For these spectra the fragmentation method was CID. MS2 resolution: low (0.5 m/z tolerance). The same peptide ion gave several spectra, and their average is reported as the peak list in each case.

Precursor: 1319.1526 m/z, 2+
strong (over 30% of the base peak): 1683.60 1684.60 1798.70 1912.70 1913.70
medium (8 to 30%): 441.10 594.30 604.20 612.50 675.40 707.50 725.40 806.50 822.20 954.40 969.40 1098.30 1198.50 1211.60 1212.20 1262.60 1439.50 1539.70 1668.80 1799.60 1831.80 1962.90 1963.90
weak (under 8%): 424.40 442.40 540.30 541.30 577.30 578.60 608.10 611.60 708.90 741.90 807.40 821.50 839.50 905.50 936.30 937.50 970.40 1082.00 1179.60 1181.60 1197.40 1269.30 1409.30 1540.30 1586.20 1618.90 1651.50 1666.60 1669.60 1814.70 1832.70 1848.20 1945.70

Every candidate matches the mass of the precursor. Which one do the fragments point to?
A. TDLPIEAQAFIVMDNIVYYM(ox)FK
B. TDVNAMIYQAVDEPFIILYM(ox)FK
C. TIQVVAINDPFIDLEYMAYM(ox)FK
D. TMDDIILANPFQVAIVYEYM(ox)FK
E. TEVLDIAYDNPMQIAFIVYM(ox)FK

TIQVVAINDPFIDLEYMAYM(ox)FK, candidate C.

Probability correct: 0.99
Peak annotations:
441.10  y3
442.40  b4
594.30  b6-H2O
604.20  y4
612.50  b6
675.40  y5
707.50  b7-H2O
725.40  b7
806.50  y6
807.40  y6+i
821.50  b8-H2O
822.20  b8-NH3
839.50  b8
936.30  b9-H2O
937.50  b9-NH3
954.40  b9
969.40  y7
970.40  y7+i
1098.30  y8
1181.60  b11-NH3
1198.50  b11
1211.60  y9
1212.20  y20²⁺
1439.50  y11
1539.70  b14
1666.60  y13-NH3
1668.80  b15
1683.60  y13
1684.60  y13+i
1798.70  y14
1799.60  y14+i
1814.70  b16-NH3
1831.80  b16
1832.70  b16+i
1912.70  y15
1913.70  y15+i
1945.70  b17-NH3
1962.90  b17
1963.90  b17+i